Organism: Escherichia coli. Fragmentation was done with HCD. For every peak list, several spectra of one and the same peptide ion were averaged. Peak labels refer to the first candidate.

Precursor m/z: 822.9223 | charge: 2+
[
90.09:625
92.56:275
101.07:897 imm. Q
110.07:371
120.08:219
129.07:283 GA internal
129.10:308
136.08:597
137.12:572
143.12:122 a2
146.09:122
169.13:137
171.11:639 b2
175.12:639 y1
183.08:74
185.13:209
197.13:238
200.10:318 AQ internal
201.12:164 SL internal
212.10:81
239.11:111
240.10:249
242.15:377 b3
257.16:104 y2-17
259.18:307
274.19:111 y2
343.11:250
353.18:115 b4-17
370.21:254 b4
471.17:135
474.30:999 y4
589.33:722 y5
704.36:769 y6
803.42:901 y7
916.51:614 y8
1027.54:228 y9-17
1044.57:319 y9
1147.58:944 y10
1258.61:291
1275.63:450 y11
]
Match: LGAQQCQLVDDSLVR, confident, 99%
Calculated mass: 1643.8301 Da
Explained intensity: 66%
Cleavages seen: 12 of 14
Species: Escherichia coli
Order not fixed by the main ion series: L1-G2, S12-L13